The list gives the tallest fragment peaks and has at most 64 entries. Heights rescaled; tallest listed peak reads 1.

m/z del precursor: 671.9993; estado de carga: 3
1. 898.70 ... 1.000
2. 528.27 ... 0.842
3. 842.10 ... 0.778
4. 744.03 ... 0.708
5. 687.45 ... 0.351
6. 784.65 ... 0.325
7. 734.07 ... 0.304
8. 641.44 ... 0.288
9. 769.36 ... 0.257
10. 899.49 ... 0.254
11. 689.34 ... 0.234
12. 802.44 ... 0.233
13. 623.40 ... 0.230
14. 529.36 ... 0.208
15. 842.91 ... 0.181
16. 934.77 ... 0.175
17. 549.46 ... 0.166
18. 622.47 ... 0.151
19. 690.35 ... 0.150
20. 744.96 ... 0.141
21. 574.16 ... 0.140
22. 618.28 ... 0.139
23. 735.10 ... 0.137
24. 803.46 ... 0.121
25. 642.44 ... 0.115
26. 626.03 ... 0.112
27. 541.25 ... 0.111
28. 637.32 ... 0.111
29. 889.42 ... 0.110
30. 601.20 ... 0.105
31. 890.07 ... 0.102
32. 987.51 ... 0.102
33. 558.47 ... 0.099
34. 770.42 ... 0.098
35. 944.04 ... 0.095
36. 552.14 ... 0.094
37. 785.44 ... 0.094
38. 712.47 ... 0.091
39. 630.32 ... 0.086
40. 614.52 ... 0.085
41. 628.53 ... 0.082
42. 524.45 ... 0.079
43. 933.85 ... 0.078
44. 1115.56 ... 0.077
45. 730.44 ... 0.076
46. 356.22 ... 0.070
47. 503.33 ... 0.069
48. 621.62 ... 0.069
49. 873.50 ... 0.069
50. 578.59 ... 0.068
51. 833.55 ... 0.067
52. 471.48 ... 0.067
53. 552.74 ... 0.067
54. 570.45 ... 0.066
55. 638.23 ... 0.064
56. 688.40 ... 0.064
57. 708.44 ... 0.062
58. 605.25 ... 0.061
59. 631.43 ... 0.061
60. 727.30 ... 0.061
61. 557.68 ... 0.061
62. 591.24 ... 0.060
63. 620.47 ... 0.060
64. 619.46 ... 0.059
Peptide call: FAIDTGASHDTEGAIPGVQK, 99%
PTMs: none; Formula: C87H136N24O31; Mass error: -2.1 ppm; Protein match: Endo-1,4-beta-glucanase (celM, Q601F0); Termini: one end was not made by the enzyme
Peaks accounted for: y18(2+) or y9 898.70, y5 528.27, y17(2+) 842.10, b15(2+) 744.03, b14(2+) 687.45, y16(2+) 784.65, y15(2+) 734.07, y6 641.44, y8 769.36, b12(2+) or y6-H2O 623.40, y5 isotope 529.36, b19(2+) 934.77, y6 isotope 642.44, y8 isotope 770.42, y7 712.47, b12-H2O(2+) 614.52, y3-H2O 356.22, b6 605.25, y11(2+) 557.68

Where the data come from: Species in the dataset: Mesomycoplasma hyopneumoniae 232 and Mycoplasma feriruminatoris. The sample: strain: 232; material: cells; medium: Hayflick medium without glucose with 0.5% sodium pyruvate; time: 48 h growth. Digestion was done with trypsin. Fragmentation: CID; instrument: LTQ Orbitrap Velos. Expect fragment mass errors of up to 0.5 m/z.